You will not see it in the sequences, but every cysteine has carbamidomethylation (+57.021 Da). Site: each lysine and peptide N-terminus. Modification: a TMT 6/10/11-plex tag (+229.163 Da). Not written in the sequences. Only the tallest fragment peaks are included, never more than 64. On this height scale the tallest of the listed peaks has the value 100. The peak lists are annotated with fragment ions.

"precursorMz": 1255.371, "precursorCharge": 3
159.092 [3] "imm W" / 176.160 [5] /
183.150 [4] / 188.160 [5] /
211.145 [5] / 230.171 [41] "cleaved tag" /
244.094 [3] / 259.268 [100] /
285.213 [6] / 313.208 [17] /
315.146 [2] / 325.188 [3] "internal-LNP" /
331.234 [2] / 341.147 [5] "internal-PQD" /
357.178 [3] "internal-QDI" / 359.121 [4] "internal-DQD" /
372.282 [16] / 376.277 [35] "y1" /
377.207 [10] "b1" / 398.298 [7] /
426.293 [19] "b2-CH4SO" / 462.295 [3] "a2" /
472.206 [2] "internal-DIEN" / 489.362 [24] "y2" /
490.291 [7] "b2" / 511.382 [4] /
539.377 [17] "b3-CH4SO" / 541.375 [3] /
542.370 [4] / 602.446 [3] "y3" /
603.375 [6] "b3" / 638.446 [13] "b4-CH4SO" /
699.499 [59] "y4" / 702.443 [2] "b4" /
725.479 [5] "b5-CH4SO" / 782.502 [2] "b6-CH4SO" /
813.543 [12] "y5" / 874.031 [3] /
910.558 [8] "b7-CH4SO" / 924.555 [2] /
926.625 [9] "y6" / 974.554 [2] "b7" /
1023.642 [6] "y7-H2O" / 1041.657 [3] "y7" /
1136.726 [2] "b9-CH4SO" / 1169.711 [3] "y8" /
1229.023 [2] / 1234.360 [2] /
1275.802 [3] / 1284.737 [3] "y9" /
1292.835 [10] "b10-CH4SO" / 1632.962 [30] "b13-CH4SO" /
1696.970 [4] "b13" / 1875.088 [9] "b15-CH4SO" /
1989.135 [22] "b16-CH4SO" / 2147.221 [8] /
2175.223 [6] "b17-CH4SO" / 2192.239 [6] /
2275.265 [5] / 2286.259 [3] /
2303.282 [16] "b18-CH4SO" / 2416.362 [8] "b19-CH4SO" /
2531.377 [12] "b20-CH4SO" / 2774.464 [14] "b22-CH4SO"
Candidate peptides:
1) M[Oxidation]IIVSGQLLRPQDIENWQIDQDLNPLLK (0.99)
Explained intensity: 67% | Backbone bonds with an ion: 15 of 27 | From protein: Protein-glutamine gamma-glutamyltransferase (tgl, P40746) | Location: 1-28 | Organism: Bacillus subtilis

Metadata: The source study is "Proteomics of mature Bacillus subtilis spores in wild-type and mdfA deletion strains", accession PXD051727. Species: Bacillus subtilis PY79. The sample: strain: PY79; material: mature spores; extract: high pH reversed-phase peptide fraction; fraction: 6. The digest was prepared with trypsin. Measured on Orbitrap Fusion.